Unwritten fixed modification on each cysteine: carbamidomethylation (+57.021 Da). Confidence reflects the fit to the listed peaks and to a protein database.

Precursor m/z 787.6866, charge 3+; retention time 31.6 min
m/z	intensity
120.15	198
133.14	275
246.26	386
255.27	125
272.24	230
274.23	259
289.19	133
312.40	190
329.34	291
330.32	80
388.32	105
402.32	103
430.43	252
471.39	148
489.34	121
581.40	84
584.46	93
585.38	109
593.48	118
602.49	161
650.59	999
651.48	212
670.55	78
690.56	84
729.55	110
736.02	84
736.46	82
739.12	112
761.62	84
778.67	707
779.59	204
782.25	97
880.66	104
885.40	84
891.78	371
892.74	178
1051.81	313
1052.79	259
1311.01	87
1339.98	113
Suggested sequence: CINTLGSFECQCLQGYTGPR
Confidence: low, 50%
Alternatives: CLNTLGSFECQCLQGYTGPR, low, 50%
Precursor neutral mass: 2360.038 Da
Annotated peaks, assuming the first: y6 at 650.59; y7 at 778.67; a2 at 246.26; y8 at 891.78; y9 at 1051.81; y3 at 329.34; a1 at 133.14; y9 iso1 at 1052.79; b2 at 274.23; y4 at 430.43; y2 at 272.24; y6 iso1 at 651.48; y7 iso1 at 779.59; imm. F at 120.15; y3-NH3 at 312.40; y8 iso1 at 892.74; b5 at 602.49; b4-H2O at 471.39; y2-NH3 at 255.27; b4 at 489.34; y5 at 593.48; y11 at 1339.98; b7-NH3 at 729.55; b5-NH3 at 585.38; b3 at 388.32; y15 2+ at 880.66; b5-H2O at 584.46; b12 2+ at 736.02; y7-NH3 at 761.62; y11 2+ at 670.55

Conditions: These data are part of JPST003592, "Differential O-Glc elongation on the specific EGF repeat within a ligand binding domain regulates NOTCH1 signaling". Species in the dataset: Homo sapiens and Mus musculus. Digest: trypsin. Spectra were recorded on Orbitrap Fusion using HCD fragmentation. Fragment tolerance: 0.5 m/z.